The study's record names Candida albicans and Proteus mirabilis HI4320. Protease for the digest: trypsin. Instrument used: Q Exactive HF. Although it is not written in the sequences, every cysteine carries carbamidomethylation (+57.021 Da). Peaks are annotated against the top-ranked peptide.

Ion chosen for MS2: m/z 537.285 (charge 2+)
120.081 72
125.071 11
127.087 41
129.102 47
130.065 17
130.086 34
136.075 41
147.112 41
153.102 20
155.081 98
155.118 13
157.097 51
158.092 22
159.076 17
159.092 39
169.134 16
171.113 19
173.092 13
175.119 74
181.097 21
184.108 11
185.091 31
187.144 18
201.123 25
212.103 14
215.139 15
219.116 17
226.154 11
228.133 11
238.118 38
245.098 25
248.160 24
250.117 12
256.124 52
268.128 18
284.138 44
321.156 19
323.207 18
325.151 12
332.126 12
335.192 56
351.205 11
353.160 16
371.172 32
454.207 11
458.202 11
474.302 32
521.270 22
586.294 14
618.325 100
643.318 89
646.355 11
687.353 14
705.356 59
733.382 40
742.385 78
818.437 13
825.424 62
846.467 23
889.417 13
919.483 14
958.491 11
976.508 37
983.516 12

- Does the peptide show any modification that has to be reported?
  No, none to report.

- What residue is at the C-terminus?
  K = lysine.

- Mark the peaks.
  y1 at 147.112 | y2 at 248.160 | y3 at 335.192 | y4 at 521.270 | y5 at 618.325 | y6 at 705.356 | y7 at 818.437 | y8 at 919.483 | y9 at 976.508 | b2 at 155.081 | b3 at 256.124 | y1-H2O at 129.102 | y1-NH3 at 130.086 | y6-H2O at 687.353 | y9-H2O at 958.491 | b3-H2O at 238.118 | b4-H2O at 351.205 | a2 at 127.087 | a3 at 228.133 | int(SPW-H2O) at 353.160 | int(SPW) at 371.172 | int(SPWS) at 458.202 | W immonium at 159.092

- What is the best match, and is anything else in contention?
  PGTISPWSTK (99%)

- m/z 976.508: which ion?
  m/z 976.508 is labelled y9, which refers to the last 9 residues (GTISPWSTK), charge 1+.